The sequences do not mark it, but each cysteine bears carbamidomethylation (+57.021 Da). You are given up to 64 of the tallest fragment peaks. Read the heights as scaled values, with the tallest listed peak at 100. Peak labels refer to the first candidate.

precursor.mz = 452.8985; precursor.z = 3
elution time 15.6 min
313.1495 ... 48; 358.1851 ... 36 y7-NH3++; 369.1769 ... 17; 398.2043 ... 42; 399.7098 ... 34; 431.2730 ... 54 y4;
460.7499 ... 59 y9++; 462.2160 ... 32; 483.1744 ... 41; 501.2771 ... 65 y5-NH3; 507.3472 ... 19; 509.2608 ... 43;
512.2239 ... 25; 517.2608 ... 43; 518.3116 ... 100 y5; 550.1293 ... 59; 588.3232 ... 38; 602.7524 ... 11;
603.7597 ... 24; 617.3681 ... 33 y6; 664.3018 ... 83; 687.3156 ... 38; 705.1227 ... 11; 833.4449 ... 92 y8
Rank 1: SFTTSTDVSGAKR
Assignment confidence: 90%
Molecular formula: C56H93N17O22
Calculated mass: 1355.6681 Da
Precursor error: +4.1 ppm
Matched intensity: 42%
Bonds covered: 5 of 12
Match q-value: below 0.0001
Residues whose order the peaks leave open: S1-T4, T6-D7, G10-R13

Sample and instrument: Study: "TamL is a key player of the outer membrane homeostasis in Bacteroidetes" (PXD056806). The analysed material came from Flavobacterium johnsoniae. Recorded for this sample: medium: CYE medium. Proteins were proteolysed with trypsin. Acquired on timsTOF Pro.